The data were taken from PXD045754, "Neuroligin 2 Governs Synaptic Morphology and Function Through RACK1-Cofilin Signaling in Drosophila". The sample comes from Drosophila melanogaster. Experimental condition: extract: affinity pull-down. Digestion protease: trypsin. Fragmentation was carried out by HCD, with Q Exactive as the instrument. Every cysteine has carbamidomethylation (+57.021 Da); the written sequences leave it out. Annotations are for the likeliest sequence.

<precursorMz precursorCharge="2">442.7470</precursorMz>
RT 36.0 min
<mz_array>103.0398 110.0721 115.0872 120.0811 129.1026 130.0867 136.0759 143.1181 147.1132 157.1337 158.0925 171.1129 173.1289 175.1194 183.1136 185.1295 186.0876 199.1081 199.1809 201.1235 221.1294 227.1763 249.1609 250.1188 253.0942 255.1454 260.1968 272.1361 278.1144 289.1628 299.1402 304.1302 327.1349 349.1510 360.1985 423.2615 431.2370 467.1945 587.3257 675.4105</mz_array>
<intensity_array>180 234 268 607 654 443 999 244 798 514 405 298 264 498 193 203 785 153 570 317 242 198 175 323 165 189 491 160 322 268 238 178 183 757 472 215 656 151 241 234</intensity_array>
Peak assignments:
- 129.1026: y1-H2O
- 130.0867: y1-NH3
- 136.0759: imm Y
- 147.1132: y1
- 157.1337: a2
- 185.1295: b2
- 260.1968: y2
- 349.1510: int(ANY)
- 423.2615: y3
ID: IANYYIK (highly likely, 95%)
Modifications: none | Formula: C43H65N9O11 | Calculated mass: 883.4804 Da | Error: -1.0 ppm | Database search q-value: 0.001 | Observed mass: 883.479 Da